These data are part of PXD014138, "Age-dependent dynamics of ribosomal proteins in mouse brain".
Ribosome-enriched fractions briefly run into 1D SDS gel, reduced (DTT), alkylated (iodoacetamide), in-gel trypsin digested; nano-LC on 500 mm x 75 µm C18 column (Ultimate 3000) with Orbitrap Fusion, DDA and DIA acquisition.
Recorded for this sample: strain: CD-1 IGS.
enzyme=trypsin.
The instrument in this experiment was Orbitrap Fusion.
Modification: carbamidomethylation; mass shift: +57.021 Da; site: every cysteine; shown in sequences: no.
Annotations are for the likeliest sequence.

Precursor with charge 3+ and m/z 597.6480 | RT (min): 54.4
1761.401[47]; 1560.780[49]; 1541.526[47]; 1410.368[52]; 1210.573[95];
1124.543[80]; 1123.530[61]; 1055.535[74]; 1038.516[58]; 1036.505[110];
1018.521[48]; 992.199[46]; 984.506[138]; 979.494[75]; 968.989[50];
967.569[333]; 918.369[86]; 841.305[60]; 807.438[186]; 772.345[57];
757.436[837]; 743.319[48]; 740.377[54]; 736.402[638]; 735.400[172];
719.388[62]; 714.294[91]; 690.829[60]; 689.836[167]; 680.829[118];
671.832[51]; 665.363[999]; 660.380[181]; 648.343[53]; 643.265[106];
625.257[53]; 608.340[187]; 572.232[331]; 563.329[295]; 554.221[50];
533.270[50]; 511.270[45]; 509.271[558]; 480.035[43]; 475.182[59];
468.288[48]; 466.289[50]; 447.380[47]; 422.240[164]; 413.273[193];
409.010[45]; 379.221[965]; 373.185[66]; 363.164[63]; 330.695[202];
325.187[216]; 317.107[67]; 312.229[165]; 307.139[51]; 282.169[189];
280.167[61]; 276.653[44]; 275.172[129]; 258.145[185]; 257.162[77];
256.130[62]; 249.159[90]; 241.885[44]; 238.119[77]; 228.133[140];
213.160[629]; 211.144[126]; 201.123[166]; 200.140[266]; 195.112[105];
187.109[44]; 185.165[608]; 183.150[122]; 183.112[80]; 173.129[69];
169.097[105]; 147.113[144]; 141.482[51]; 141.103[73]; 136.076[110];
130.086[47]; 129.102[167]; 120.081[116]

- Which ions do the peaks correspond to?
  147.113 (y1); 275.172 (y2); 422.240 (y3); 509.271 (y4); 608.340 (y5); 665.363 (y6); 736.402 (y7); 807.438 (y8); 979.494 (y10); 1036.505 (y11); 1123.530 (y12); 1210.573 (y13); 689.836 (y15 2+); 213.160 (b2); 312.229 (b3); 413.273 (b4); 984.506 (b11); 1055.535 (b12); 129.102 (y1-H2O); 130.086 (y1-NH3); 257.162 (y2-H2O); 258.145 (y2-NH3); 648.343 (y6-NH3); 680.829 (y15-H2O 2+); 1560.780 (y17-H2O); 185.165 (a2); 141.103 (internal PA-CO); 169.097 (internal PA); 173.129 (internal VT-CO); 183.112 (internal VT-H2O); 187.109 (internal VS); 201.123 (internal VT); 238.119 (internal PAS-H2O); 256.130 (internal PAS); 317.107 (internal SGGD); 363.164 (internal SFQ); 120.081 (F immonium); 1124.543 (y12 isotope)

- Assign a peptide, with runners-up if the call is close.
  LVVTPASSGGDAAGVSFQK (confidence 0.99)
Likely co-fragmented peptide: NLPLPPPPPPR, 2+, precursor 597.85. Ions: 228.133 (b2); 325.187 (b3); 563.329 (y5); 660.380 (y6); 757.436 (y7); 967.569 (y9)